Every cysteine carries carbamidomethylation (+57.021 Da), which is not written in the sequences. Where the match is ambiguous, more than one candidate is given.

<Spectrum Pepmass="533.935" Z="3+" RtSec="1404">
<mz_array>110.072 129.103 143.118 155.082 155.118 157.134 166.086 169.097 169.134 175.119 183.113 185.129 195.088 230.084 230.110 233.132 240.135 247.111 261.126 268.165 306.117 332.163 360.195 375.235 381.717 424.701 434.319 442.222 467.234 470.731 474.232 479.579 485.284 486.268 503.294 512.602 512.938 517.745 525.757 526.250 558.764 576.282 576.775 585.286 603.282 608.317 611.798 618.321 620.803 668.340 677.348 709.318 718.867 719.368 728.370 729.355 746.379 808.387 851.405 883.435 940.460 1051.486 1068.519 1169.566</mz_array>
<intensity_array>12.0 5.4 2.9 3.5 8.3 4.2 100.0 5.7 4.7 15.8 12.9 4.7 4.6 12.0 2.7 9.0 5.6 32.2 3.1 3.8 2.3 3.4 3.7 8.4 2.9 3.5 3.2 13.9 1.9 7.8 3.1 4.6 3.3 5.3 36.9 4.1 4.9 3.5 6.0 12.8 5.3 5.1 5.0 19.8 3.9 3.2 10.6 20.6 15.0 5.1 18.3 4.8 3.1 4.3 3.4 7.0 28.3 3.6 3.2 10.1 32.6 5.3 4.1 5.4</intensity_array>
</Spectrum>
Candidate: VM(+15.99)IATQGHQDQSIR, firm, 99%
Matched intensity: 66%; Cleavages seen: 11 of 13; Measured neutral mass: 1598.783 Da
Fragment annotation:
y4: 503.29
y8: 940.46
b2: 247.11
y6: 746.38
y5: 618.32
y10(2+): 585.29
y12(2+): 677.35
y1: 175.12
y11(2+): 620.80
y7(2+): 442.22
b2-64: 183.11
y9-17(2+): 526.25
imm H: 110.07
y11-18(2+): 611.80
y7: 883.44
int. M(+15.99)I-28: 233.13
y3: 375.24
y8(2+): 470.73
y6-17: 729.36
y9-18(2+): 525.76
y10: 1169.57
y4-17: 486.27
y9-17: 1051.49
y10-18(2+): 576.28
y12-18(2+): 668.34
y10-17(2+): 576.78
p-64(3+) iso1: 512.94
int. IA: 185.13
int. GH: 195.09
int. IA-28: 157.13
y9: 1068.52
p-64(3+): 512.60
b3: 360.20
y6-18: 728.37
int. M(+15.99)IA: 332.16
y4-18: 485.28
int. M(+15.99)I: 261.13

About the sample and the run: Organism of origin: Homo sapiens. Fragmentation by HCD.